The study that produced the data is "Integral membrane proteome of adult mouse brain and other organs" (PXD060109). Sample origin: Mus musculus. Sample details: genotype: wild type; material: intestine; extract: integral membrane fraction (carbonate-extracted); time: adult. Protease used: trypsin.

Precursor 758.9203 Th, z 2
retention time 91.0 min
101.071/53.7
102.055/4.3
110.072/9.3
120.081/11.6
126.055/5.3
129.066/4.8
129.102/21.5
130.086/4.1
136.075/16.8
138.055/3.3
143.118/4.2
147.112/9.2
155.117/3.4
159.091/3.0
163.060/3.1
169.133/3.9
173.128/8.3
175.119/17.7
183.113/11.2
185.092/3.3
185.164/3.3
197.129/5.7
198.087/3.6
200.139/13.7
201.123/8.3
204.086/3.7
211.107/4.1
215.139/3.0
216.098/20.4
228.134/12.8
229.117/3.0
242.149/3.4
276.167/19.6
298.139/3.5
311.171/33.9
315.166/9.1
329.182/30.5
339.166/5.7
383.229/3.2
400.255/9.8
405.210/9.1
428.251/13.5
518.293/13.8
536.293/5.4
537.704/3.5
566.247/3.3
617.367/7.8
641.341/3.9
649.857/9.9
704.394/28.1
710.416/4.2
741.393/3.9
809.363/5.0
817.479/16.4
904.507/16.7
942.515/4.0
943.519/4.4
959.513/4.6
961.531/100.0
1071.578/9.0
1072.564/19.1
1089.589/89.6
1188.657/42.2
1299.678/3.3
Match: LSQVQGSLSVLETR
Conf.: 0.99
Modifications: none | Chemical formula: C64H113N19O23 | Monoisotopic mass: 1515.8257 Da | Error: +0.2 ppm | Explained intensity: 78% | Cleavages seen: 12 of 13 | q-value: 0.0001 | Protein: Immunoglobulin superfamily member 3 (Igsf3, Q6ZQA6) | Residues: 819-832 | Order not shown by the fragments: L1-S2
Labelled peaks: 101.071 (immonium Q), 102.055 (immonium E), 173.128 (a2), 175.119 (y1), 183.113 (b2-H2O), 198.087 (int. SQ-H2O), 200.139 (int. QV-CO), 201.123 (b2), 216.098 (int. SQ), 228.134 (int. QV), 276.167 (y2), 311.171 (b3-H2O), 315.166 (int. SQV), 329.182 (b3), 400.255 (a4), 405.210 (y3), 428.251 (b4), 518.293 (y4), 536.293 (y10-H2O^2), 617.367 (y5), 649.857 (y12-H2O^2), 704.394 (y6), 817.479 (y7), 904.507 (y8), 943.519 (y9-H2O), 961.531 (y9), 1071.578 (y10-H2O), 1072.564 (y10-NH3), 1089.589 (y10), 1188.657 (y11)